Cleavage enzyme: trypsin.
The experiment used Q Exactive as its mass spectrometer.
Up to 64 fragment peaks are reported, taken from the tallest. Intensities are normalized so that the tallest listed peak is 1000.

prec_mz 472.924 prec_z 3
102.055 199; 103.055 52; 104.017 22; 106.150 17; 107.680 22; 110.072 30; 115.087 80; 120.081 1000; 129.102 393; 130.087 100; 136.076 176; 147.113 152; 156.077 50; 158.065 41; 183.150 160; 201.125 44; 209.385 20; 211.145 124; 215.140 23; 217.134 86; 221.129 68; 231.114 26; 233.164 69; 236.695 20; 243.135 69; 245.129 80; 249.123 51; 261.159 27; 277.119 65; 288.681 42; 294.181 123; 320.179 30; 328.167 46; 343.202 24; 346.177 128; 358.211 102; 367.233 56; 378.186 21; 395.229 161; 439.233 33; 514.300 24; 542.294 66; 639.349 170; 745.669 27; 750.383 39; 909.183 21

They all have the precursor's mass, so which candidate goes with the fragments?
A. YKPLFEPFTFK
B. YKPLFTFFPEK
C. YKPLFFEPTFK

Candidate A, YKPLFEPFTFK.

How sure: 0.99
Peak assignments:
120.08 → imm F
129.10 → y1-H2O
102.06 → imm E
136.08 → imm Y
639.35 → y5
395.23 → y3
183.15 → internal PL-CO
147.11 → y1
346.18 → internal PFT
211.15 → internal PL
294.18 → y2
358.21 → internal PLF
130.09 → y1-NH3
217.13 → internal PF-CO
245.13 → internal PF
233.16 → internal LF-CO
221.13 → internal FT-CO
542.29 → y4
277.12 → internal FE
249.12 → internal FT
328.17 → internal PFT-H2O
750.38 → y6-H2O
320.18 → y5^2
261.16 → internal LF
231.11 → internal FT-H2O